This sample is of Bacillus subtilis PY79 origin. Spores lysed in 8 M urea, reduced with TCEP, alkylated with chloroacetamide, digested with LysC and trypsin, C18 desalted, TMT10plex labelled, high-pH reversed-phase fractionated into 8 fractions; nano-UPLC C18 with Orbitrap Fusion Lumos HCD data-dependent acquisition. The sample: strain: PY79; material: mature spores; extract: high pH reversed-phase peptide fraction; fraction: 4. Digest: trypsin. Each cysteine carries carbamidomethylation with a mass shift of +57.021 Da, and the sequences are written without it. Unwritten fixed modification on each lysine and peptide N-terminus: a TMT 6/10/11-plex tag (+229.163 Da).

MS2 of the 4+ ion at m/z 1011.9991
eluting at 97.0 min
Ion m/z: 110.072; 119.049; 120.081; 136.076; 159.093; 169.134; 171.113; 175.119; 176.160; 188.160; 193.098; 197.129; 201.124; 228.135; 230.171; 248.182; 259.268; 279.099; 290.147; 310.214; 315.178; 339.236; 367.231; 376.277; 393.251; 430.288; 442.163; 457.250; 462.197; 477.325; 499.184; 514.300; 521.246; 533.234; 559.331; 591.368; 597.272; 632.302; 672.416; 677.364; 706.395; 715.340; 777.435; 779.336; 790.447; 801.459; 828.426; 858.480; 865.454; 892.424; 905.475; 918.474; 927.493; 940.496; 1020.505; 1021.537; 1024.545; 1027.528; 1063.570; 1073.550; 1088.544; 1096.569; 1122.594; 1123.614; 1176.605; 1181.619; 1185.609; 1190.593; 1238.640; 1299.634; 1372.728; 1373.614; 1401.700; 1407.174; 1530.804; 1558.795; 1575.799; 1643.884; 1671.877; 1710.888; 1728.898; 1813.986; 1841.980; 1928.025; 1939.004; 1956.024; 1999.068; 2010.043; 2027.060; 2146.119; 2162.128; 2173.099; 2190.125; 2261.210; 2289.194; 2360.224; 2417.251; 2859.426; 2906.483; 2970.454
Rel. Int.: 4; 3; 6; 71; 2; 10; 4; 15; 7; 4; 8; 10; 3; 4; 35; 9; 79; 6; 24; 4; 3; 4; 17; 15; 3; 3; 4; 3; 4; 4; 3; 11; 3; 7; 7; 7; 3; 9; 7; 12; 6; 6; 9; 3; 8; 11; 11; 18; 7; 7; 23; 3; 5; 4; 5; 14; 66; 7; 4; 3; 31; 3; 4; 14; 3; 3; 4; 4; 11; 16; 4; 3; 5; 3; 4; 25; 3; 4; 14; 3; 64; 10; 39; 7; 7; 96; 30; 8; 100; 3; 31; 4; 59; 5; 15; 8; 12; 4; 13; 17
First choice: HFYIN(deam)DRPVGELGLNAYVAGYYDVPVLM(ox)VAGDDR
Conf.: near certain
Lower-ranked matches: none in contention
Modifications: deamidation on N5 and oxidation on M28 | Chemical formula: C181[13C]4H275N44[15N]O55S | Share of listed intensity explained: 76% | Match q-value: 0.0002 | Taxon: Bacillus subtilis
Ion assignments:
2027.06,b_16+
1956.02,b_15+
136.08,immonium Y
1024.55,y_10-CH4SO+
1728.90,b_13+
2190.13,b_17+
1841.98,b_14+
230.17,intact tag
2162.13,a_17+
1088.54,y_10+
1999.07,a_16+
1558.80,b_11+
290.15,y_2+
905.48,b_5+
367.23,b_1+
1299.63,y_24-H2O++
175.12,y_1+
2289.19,b_18+
1123.61,y_11-CH4SO+
1671.88,b_12+
677.36,b_3+
2417.25,b_20+
514.30,b_2+
828.43,y_8-CH4SO+
1238.64,y_12-CH4SO+
1813.99,a_14+
197.13,internal PV
169.13,internal PV-CO
632.30,y_6+
790.45,b_4+
2010.04,b_16-NH3+
2360.22,b_19+
533.23,y_5+
1939.00,b_15-NH3+
1928.03,a_15+
892.42,y_8+
120.08,immonium F
279.10,internal YD
715.34,y_7-CH4SO+
927.49,y_9-CH4SO+
1401.70,y_13-CH4SO+
2261.21,a_18+
1020.51,b_6+
171.11,internal LG
339.24,a_1+
1372.73,b_9+
442.16,internal YYD
1643.88,a_12+
110.07,immonium H
462.20,y_4+
2173.10,b_17-NH3+
1530.80,a_11+
310.21,internal PVL
228.14,internal LN
1176.61,b_7+
457.25,internal PVLM(ox)
1710.89,b_13-H2O+
779.34,y_7+
499.18,internal GYYD